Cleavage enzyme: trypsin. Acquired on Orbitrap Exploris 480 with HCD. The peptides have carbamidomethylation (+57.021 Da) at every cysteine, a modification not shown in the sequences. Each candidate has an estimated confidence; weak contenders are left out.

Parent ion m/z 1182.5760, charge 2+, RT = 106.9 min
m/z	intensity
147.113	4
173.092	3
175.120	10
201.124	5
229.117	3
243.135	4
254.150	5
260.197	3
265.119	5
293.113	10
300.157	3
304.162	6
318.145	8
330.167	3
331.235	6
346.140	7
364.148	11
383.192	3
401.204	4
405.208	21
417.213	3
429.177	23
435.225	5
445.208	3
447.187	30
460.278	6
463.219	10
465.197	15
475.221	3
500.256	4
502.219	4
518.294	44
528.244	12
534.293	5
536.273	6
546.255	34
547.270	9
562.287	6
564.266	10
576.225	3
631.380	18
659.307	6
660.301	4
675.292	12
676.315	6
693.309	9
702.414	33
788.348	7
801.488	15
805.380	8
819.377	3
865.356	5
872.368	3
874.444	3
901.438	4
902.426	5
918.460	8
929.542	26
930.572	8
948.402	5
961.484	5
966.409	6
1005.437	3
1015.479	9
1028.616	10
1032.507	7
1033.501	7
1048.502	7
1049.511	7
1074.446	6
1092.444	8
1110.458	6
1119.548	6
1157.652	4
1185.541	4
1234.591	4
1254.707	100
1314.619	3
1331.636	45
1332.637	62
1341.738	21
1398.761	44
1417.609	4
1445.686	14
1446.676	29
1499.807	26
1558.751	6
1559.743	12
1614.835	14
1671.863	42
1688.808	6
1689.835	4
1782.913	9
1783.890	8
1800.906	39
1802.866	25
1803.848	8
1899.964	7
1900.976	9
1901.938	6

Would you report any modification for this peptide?
No, nothing to report.

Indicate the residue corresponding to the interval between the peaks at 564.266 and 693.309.
With a residue mass of 129.043, glutamate (E) matches the gap of 129.043.

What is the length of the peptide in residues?
It has 22 residues.

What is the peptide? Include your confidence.
EYATVEGDTGSPEVQVAILTER
Conf.: 99%
Alternative assignments: -

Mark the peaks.
int(AT): 173.092
y1: 175.120
int(TV): 201.124
int(VE): 229.117
a2: 265.119
b2: 293.113
y2: 304.162
int(TVE): 330.167
b3-H2O: 346.140
b3: 364.148
int(ATVE): 401.204
y3: 405.208
int(YATV): 435.225
b4-H2O: 447.187
b4: 465.197
y4: 518.294
a5: 536.273
b5-H2O: 546.255
b5: 564.266
y5: 631.380
b6-H2O: 675.292
b6: 693.309
y6: 702.414
y7: 801.488
b8: 865.356
y8: 929.542
b9-H2O: 948.402
b9: 966.409
y9: 1028.616
b11-H2O: 1092.444
b11: 1110.458
y10: 1157.652
y11: 1254.707
y12: 1341.738
y13: 1398.761
b14-H2O: 1417.609
y14: 1499.807
y15: 1614.835
y16: 1671.863
y17-NH3: 1783.890
y17: 1800.906
y18: 1899.964
y18+i: 1900.976

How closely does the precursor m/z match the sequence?
By calculation the m/z is 1182.5819, which means an error of -5.0 ppm.

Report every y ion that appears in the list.
y1, y2, y3, y4, y5, y6, y7, y8, y9, y10, y11, y12, y13, y14, y15, y16, y17 and y18.

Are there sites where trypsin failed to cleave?
None were missed.

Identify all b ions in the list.
b2, b3, b4, b5, b6, b8, b9 and b11.